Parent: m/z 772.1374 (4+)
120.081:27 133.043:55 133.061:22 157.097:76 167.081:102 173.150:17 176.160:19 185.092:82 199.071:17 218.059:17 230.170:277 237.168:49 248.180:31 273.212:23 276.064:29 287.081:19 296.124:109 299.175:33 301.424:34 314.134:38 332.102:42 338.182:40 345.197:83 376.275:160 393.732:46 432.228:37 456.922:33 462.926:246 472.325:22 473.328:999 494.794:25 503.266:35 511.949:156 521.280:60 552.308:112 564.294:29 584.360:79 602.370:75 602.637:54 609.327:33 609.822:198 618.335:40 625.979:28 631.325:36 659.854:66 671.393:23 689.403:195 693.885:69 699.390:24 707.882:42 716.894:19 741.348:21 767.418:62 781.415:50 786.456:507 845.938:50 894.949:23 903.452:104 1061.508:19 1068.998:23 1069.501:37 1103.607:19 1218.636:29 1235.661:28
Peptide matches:
* [+229.1629]-DSAQK[+229.1629]DDM[+15.9949]IFEDC[+57.0215]GNVPSEPK[+229.1629] (prob. 90%)
Mods: a TMT 6/10/11-plex tag on the N-terminus, a TMT 6/10/11-plex tag on K5, oxidation on M8, carbamidomethylation on C13 and a TMT 6/10/11-plex tag on K21; Molecular formula: C122[13C]12H212N29[15N]3O46S2; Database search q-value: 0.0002; From protein: Sodium/potassium-transporting ATPase subunit beta-1 (Atp1b1, P14094)
Fragment ions: 120.08 is F immonium, 133.04 is C(cam) immonium, 157.10 is int. PS-CO, 167.08 is int. PS-H2O, 185.09 is int. PS, 218.06 is int. C[+57.0215]G, 230.17 is whole tag, 237.17 is y2²⁺, 276.06 is int. DC[+57.0215], 296.12 is int. PSE-H2O, 314.13 is int. PSE, 332.10 is int. C[+57.0215]GN, 345.20 is b1, 376.28 is y1, 393.73 is y5²⁺, 432.23 is b2, 473.33 is y2, 494.79 is b5²⁺, 503.27 is b3, 552.31 is b6²⁺, 584.36 is y3-H2O, 602.37 is y3, 609.82 is b7²⁺, 631.33 is b4, 671.39 is y4-H2O, 689.40 is y4, 786.46 is y5, 1103.61 is b6, 1218.64 is b7

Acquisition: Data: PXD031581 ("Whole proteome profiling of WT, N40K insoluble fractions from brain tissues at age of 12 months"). Species of origin: Mus musculus. Sample conditions: run type: fraction series; material: hippocampus; time: 12 months of age; extract: RIPA-insoluble fraction (8 M urea, 2% SDS); tmt mix: wild type and N40K transgenic; fraction: 28. Protease for the digest: trypsin. Fragmentation was carried out by HCD, with Q Exactive HF as the instrument.